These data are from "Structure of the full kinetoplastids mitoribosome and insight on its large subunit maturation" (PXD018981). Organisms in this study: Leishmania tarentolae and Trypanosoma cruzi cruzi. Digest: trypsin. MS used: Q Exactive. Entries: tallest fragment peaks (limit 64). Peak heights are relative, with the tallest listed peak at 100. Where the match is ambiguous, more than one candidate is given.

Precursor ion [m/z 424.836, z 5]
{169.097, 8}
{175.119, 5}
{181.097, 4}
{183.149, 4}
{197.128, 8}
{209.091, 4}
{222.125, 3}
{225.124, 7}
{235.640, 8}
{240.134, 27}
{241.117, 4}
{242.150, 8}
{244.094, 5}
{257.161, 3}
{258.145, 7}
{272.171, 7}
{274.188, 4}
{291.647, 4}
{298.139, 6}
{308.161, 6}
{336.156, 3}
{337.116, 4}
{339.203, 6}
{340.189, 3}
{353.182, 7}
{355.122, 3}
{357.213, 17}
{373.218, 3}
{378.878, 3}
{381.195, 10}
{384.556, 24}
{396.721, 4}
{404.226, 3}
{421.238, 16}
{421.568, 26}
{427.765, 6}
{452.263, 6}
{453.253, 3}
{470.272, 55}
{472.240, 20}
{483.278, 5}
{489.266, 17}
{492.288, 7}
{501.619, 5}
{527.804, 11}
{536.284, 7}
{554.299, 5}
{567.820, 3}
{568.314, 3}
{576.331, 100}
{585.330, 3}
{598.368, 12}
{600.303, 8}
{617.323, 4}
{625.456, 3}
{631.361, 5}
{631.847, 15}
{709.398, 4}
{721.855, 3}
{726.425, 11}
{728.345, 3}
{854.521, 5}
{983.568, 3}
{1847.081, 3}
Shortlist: {"KEVDQQLQPAEKQKPTPR": "almost certain, 99%"}
PTMs: none | Chemical formula: C91H154N28O30 | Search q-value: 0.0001 | Source protein: Pyruvate dehydrogenase E1 component subunit alpha (C3747_2g671, O96865) | Position in protein: 335-352
Assigned peaks:
mz,ion
175.119,y1
272.171,y2
373.218,y3
470.272,y4
235.640,y4(2+)
598.368,y5
726.425,y6
854.521,y7
427.765,y7(2+)
983.568,y8
492.288,y8(2+)
527.804,y9(2+)
576.331,y10(2+)
384.556,y10(3+)
258.145,b2
357.213,b3
472.240,b4
600.303,b5
452.263,y4-H2O
709.398,y6-NH3
483.278,y8-H2O(2+)
567.820,y10-NH3(2+)
631.361,y11-H2O(2+)
631.847,y11-NH3(2+)
240.134,b2-H2O
241.117,b2-NH3
339.203,b3-H2O
340.189,b3-NH3
291.647,b5-H2O(2+)
421.238,precursor-H2O(5+)
169.097,int. PA
242.150,int. QL
244.094,int. DQ
257.161,int. KQ
298.139,int. PAE